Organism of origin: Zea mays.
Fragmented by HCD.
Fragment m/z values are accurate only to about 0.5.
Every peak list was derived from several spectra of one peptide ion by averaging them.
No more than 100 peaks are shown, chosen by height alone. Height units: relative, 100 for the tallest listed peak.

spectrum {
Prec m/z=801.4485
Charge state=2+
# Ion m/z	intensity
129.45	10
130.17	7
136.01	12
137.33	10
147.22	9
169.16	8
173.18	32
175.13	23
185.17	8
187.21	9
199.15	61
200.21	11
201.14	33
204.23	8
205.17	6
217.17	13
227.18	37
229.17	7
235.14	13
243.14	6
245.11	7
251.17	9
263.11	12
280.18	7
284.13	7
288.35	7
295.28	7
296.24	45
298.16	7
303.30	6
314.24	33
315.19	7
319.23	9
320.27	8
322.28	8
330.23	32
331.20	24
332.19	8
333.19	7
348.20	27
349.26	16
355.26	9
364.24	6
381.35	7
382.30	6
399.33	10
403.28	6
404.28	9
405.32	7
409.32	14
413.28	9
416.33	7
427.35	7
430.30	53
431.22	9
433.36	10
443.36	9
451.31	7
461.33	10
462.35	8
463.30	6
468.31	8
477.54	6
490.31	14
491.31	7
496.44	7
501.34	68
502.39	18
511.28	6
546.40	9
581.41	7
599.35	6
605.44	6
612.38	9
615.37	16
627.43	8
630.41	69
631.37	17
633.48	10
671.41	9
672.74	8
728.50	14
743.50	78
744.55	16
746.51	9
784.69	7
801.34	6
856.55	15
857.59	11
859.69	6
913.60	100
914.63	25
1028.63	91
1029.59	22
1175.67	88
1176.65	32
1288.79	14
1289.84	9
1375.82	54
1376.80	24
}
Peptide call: LISLFDGLIEAPASR (prob. 99%)
Modified residues: none
Calculated monoisotopic mass: 1600.8825 Da
Matched intensity: 64%
Backbone bonds with an ion: 11 of 14
Stretches of unproven order: P12-S14
Annotated peaks: y1 +R (175.13) | y4 +PAS (430.30) | y5 +A (501.34) | y6 +E (630.41) | y7 +I (743.50) | y8 +L (856.55) | y9 +G (913.60) | y10 +D (1028.63) | y11 +F (1175.67) | y12 +L (1288.79) | y13 +S (1375.82) | b2 +LI (227.18) | b3 +S (314.24) | b4 +L (427.35) | b7 +FDG (746.51) | b8 +L (859.69) | y2-NH3 (245.11) | y4-NH3 (413.28) | y6-H2O (612.38) | b3-H2O (296.24) | b4-H2O (409.32) | b6-H2O (671.41) | b7-H2O (728.50) | a2 (199.15) | a4 (399.33) | a5 (546.40) | y4 iso1 (431.22) | y5 iso1 (502.39) | y6 iso1 (631.37) | y7 iso1 (744.55) | y8 iso1 (857.59) | y9 iso1 (914.63) | y10 iso1 (1029.59) | y11 iso1 (1176.65) | y12 iso1 (1289.84) | y13 iso1 (1376.80)